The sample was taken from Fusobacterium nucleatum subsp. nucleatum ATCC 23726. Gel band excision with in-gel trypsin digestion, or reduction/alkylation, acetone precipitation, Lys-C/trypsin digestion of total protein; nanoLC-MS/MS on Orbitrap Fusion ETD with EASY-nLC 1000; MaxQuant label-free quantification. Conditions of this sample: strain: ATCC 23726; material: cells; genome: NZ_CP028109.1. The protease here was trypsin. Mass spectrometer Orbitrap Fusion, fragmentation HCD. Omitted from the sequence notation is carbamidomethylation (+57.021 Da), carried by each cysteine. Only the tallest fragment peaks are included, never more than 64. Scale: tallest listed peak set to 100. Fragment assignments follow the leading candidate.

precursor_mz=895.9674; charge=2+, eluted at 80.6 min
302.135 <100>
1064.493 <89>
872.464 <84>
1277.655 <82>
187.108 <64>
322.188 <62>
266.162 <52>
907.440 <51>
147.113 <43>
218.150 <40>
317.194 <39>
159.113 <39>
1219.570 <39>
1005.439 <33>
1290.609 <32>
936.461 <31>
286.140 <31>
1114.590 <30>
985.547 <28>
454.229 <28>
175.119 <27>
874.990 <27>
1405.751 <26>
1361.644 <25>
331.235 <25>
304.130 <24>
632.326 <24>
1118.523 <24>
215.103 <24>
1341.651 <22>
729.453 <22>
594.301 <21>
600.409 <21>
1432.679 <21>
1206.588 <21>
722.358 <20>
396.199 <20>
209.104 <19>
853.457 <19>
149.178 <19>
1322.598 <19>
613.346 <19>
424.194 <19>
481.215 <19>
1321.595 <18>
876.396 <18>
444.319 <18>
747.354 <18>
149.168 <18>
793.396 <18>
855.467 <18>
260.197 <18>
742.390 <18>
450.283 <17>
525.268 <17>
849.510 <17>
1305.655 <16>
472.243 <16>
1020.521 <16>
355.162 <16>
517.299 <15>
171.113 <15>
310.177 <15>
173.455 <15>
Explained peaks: 175.119: y1 +R | 317.194: y3 +AA | 936.461: y8 | 1341.651: y11 +YEI | 322.188: b3 +IAH | 450.283: b4 +K | 613.346: b5 +Y | 742.390: b6 +E | 855.467: b7 +I | 872.464: y8-CH4SO | 985.547: y9-CH4SO | 1114.590: y10-CH4SO | 1277.655: y11-CH4SO | 1405.751: y12-CH4SO
First choice: IAHKYEIPFM[+15.9949]LDAAR (prob. 0.90)
PTMs: oxidation on M10
Formula: C82H127N21O22S
Precursor mass error: +1.0 ppm
Bonds covered: 7 of 14
Protein match: Beta-eliminating lyase (tnaA, D5RF17)
Protein positions: 266-280
Protein's organism: Fusobacterium nucleatum